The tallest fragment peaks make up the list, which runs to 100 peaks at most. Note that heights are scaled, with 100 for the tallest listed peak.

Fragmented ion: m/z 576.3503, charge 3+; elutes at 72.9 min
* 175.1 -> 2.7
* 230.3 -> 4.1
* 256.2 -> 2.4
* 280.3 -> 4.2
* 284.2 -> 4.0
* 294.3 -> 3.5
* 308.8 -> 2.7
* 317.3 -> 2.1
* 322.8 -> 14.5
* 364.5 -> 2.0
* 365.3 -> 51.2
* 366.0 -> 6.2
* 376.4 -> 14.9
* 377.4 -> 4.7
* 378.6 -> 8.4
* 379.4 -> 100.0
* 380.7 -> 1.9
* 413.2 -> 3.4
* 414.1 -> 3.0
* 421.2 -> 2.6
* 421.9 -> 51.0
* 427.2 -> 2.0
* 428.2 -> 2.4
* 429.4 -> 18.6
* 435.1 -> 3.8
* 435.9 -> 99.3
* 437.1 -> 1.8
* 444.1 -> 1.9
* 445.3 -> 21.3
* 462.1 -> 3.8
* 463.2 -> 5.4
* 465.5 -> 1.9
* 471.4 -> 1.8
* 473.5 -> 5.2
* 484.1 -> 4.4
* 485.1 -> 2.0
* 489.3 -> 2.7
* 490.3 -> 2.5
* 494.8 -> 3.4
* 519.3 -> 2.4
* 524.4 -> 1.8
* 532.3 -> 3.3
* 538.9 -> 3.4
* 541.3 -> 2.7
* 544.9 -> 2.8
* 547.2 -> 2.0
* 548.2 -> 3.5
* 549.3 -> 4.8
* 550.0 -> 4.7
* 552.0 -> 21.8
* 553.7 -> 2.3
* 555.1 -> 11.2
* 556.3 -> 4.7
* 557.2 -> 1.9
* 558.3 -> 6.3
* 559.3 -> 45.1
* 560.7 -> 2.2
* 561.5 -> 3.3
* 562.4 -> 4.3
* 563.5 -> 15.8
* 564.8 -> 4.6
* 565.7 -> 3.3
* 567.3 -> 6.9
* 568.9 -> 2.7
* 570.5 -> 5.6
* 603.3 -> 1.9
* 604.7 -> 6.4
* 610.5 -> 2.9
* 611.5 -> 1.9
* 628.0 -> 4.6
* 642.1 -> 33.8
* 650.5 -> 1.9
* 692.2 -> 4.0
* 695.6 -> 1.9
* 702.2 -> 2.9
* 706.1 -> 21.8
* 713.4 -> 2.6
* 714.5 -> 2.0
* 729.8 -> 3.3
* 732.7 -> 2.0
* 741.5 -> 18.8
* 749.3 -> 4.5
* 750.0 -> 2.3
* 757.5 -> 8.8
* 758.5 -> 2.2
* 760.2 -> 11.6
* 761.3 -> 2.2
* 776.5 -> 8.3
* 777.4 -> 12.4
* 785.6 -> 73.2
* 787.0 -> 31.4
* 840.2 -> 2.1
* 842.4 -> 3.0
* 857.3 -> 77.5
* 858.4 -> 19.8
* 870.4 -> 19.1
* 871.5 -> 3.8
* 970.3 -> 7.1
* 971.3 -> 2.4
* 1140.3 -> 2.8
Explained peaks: y4 at 445.3, y6 at 760.2, y7 at 857.3, y7^2 at 429.4, y8 at 970.3, y10 at 1140.3, b2^2 at 322.8, b3 at 757.5, b3^2 at 379.4, b4 at 870.4, b4^2 at 435.9, b7^2 at 642.1, b8^2 at 706.1, b9^2 at 741.5, b10^2 at 777.4, a1 at 559.3, b3 isotope at 758.5, y6 isotope at 761.3, y7 isotope at 858.4, b4 isotope at 871.5, y8 isotope at 971.3
Rank 1: (tmt)-K(tmt)GLIPWEQAAR
Est. probability: 99%
Other contenders: -
Modifications: a TMT 6/10/11-plex tag on the N-terminus and a TMT 6/10/11-plex tag on K1; Formula: C74[13C]8H133N19[15N]2O19; Calculated monoisotopic mass: 1726.0296 Da; Backbone bonds with an ion: 9 of 10; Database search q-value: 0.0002; Precursor neutral mass: 1726.029 Da; Order not fixed by the main ion series: W6-E7

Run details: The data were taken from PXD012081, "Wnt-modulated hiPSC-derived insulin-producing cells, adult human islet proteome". Species of origin: Homo sapiens. The sample: run type: fraction series; material: hiPSC-derived pancreatic endocrine cells and adult pancreatic islets (mixed in TMT pool); extract: basic pH reversed-phase peptide fraction. The protease here was trypsin. How were the spectra acquired? On Orbitrap Fusion, using CID. The fragment scans are low resolution (about ±0.5 m/z).